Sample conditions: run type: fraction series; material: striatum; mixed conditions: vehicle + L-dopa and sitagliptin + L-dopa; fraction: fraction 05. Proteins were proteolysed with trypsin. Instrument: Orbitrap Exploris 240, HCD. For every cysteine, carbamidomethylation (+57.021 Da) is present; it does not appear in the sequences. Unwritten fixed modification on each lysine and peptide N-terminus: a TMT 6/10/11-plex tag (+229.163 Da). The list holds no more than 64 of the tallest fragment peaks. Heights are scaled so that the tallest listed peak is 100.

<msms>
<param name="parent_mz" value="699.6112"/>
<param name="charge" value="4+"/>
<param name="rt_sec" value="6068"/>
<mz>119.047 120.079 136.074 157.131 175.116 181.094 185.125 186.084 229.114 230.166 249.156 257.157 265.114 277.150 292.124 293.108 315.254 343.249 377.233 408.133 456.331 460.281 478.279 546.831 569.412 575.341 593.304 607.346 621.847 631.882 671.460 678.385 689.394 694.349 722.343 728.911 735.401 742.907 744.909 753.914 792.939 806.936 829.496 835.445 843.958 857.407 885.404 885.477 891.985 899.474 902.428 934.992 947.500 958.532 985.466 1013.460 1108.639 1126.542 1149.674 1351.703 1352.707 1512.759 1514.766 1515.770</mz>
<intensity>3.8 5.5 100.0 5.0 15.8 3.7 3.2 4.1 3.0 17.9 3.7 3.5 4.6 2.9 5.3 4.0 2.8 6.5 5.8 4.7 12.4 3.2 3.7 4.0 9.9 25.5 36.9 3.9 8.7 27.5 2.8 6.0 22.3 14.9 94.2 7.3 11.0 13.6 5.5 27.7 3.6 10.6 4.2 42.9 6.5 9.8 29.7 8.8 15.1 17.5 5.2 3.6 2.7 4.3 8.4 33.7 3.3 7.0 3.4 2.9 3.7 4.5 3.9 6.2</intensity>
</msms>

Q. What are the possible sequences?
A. FTDEYQLYEDIGKGAFSVVR
Match confidence: 99%

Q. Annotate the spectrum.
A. 136.074 = imm Y | 722.343 = b4 | 835.445 = y13(2+) | 593.304 = b3 | 1013.460 = b6 | 885.404 = b5 | 753.914 = y12(2+) | 631.882 = y10(2+) | 575.341 = y9(2+) | 689.394 = y11(2+) | 230.166 = tag ion | 175.116 = y1 | 891.985 = y14(2+) | 694.349 = a4 | 735.401 = y7 | 857.407 = a5 | 985.466 = a6 | 1126.542 = b7 | 678.385 = y6 | 377.233 = b1 | 744.909 = y12-18(2+) | 120.079 = imm F | 292.124 = int. YQ | 408.133 = int. DEY | 265.114 = int. EY-28 | 293.108 = int. EY | 546.831 = y8(2+) | 607.346 = y5 | 478.279 = b2 | 249.156 = int. LY-28 | 257.157 = y2-17 | 1149.674 = y9 | 460.281 = y4 | 229.114 = int. DI | 277.150 = int. LY | 947.500 = y15-17(2+)

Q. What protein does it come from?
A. Calcium/calmodulin-dependent protein kinase type II subunit beta (Camk2b, P28652), residues 10 to 29.

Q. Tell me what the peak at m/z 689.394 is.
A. That's y11(2+) at m/z 689.394, in other words the last 11 residues (DIGKGAFSVVR), charge 2+.

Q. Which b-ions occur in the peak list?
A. b1, b2, b3, b4, b5, b6 and b7.

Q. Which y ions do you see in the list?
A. y1, y4, y5, y6, y7, y8, y9, y10, y11, y12, y13 and y14.